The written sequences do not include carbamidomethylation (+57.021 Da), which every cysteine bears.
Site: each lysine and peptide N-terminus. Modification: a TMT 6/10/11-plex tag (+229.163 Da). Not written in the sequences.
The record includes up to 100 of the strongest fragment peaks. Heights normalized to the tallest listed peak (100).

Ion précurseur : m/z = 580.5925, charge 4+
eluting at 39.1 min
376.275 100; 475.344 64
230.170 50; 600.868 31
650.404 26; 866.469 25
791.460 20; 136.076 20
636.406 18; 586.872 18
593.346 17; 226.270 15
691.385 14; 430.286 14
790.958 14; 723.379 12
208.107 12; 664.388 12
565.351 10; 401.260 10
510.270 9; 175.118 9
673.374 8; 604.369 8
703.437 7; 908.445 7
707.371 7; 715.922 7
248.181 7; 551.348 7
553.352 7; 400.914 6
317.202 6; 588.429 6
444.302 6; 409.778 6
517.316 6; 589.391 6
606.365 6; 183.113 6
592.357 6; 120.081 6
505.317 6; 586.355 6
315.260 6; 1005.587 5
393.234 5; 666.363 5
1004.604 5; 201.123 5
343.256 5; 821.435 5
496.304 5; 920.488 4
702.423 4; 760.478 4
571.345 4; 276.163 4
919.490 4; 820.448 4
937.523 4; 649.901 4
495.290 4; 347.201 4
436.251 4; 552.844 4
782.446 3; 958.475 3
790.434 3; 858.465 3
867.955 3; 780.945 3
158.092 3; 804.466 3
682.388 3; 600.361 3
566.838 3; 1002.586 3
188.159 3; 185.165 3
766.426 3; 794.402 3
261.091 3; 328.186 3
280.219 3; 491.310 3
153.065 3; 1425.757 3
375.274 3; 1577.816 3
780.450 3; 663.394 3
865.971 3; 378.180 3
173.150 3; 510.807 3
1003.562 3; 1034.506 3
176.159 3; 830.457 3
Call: KRPASMAVMEGDLVK
How sure: 0.99
Other contenders: none
Modifications: only the fixed ones; Monoisotopic mass: 2318.3423 Da; Precursor mass error: -0.6 ppm; Backbone bonds with an ion: 8 of 14; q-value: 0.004; Protein match: Rho GTPase-activating protein 17 (ARHGAP17, Q68EM7); Precursor neutral mass: 2318.341 Da
Peak assignments: y1 376.275, y2 475.344, y3 588.429, y5 760.478, b6(2+) 565.351, b7(2+) 600.868, b7(3+) 400.914, b8(2+) 650.404, b9(2+) 715.922, b10(2+) 780.450, b12(2+) 866.469, b7-17(2+) 592.357, internal DLV 328.186, tag ion 230.170, b10(2+) 13C 780.945

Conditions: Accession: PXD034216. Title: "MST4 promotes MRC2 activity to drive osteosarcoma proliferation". Sample organism: Homo sapiens. Experimental condition: strain: SaOS-2; material: osteosarcoma cells; tmt mix: MST4 overexpression and empty vector control, three replicates each. enzyme=trypsin. The instrument in this experiment was Orbitrap Fusion; ions were fragmented by HCD.